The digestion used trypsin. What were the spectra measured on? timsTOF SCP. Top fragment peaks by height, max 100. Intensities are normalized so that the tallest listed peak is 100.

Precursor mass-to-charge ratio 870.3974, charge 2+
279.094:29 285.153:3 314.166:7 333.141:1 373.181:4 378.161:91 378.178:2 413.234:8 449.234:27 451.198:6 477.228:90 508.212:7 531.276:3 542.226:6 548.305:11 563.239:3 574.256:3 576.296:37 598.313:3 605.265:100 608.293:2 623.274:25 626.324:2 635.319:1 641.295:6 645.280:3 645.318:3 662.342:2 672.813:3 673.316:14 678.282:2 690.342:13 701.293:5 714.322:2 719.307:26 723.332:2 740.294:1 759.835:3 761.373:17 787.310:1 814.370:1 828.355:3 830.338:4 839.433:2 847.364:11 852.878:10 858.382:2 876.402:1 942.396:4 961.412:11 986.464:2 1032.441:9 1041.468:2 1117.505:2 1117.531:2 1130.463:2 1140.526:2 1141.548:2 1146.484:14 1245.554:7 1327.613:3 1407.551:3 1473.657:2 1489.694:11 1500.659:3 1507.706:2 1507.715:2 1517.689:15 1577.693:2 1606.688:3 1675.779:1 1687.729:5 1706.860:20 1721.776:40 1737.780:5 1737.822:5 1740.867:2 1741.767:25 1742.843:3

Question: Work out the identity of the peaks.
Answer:
| m/z | ion |
|---|---|
| 623.27 | y5 |
| 279.09 | b2 |
| 378.16 | b3 |
| 477.23 | b4 |
| 576.30 | b5 |
| 690.34 | b6 |
| 761.37 | b7 |
| 1117.51 | b10 |
| 508.21 | y4-H2O |
| 605.27 | y5-H2O |
| 719.31 | y6-H2O |
| 847.36 | y7-H2O |
| 961.41 | y8-H2O |
| 1032.44 | y9-H2O |
| 1146.48 | y10-H2O |
| 1245.55 | y11-H2O |
| 673.32 | b6-NH3 |
| 858.38 | b8-NH3 |
| 1517.69 | b14-H2O |
| 449.23 | a4 |
| 548.31 | a5 |
| 662.34 | a6 |
| 285.15 | int VNA |
| 314.17 | int DVV |
| 413.23 | int DVVV |

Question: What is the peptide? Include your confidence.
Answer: YDVVVNANQNPGTYW (99%)

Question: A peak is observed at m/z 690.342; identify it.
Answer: Peak at m/z 690.342, assigned b6: the first 6 residues (YDVVVN), charge 1+.

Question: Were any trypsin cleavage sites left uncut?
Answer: Count: 0.